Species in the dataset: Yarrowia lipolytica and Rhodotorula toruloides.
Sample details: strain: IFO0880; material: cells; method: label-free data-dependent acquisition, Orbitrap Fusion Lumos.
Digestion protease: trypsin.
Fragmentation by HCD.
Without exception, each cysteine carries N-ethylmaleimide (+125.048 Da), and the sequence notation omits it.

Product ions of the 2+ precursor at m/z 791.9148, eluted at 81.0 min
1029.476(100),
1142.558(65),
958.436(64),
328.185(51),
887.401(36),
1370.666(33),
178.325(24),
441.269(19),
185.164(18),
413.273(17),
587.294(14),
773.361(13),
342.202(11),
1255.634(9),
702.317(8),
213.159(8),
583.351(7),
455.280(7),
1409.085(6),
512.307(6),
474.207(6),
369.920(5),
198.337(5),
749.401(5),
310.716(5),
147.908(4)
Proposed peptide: LVDILAANADICAR (firm)
Modified residues: only the fixed ones
Calculated monoisotopic mass: 1581.8185 Da
Share of listed intensity explained: 86%
Backbone bonds with an ion: 10 of 13
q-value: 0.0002
Residues whose order the peaks leave open: L1-V2, C12-R14
Assigned peaks: 474.207 (y(3)), 587.294 (y(4)), 702.317 (y(5)), 773.361 (y(6)), 887.401 (y(7)), 958.436 (y(8)), 1029.476 (y(9)), 1142.558 (y(10)), 1255.634 (y(11)), 1370.666 (y(12)), 213.159 (b(2)), 328.185 (b(3)), 441.269 (b(4)), 185.164 (a(2)), 413.273 (a(4)), 342.202 (int(DIL))